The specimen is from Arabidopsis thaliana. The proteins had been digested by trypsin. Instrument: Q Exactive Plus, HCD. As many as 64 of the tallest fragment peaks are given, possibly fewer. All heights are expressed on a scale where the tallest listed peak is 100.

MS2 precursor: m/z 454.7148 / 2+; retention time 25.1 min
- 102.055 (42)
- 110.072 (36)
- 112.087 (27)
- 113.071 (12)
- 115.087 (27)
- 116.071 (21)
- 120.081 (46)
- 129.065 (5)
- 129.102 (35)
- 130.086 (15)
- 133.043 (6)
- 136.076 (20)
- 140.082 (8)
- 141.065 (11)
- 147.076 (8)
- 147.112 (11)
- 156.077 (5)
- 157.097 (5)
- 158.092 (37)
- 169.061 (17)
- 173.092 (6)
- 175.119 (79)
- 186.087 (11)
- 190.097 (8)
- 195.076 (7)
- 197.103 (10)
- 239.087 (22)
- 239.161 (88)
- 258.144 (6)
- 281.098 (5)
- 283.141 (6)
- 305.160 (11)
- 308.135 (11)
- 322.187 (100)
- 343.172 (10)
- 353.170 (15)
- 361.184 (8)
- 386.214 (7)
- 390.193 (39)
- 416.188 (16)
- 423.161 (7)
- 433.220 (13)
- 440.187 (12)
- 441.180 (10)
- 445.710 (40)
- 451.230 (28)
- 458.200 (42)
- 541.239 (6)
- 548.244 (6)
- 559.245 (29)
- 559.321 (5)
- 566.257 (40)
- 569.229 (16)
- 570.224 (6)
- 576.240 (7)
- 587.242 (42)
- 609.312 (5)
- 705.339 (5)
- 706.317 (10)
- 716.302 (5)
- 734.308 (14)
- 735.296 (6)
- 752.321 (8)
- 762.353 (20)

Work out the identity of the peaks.
102.055 = E immonium, 112.087 = R-NH3 immonium, 120.081 = F immonium, 158.092 = y1-NH3, 175.119 = y1, 197.103 = b2-NH3, 305.160 = y2-NH3, 322.187 = y2, 343.172 = b3, 433.220 = y3-H2O, 440.187 = b4-H2O, 445.710 = prec-H2O++, 451.230 = y3, 458.200 = b4, 548.244 = y4-H2O, 559.245 = a5, 566.257 = y4, 569.229 = b5-H2O, 587.242 = b5, 706.317 = a6, 716.302 = b6-H2O, 734.308 = b6

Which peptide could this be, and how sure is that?
GREN(deam)EFR
Estimated confidence: 90%

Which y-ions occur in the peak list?
y1, y2, y3 and y4.

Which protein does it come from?
Translation initiation factor IF3-2, chloroplastic (IF3-2, O82234), residues 208 to 214; the same sequence is also encoded elsewhere (other genes: 5).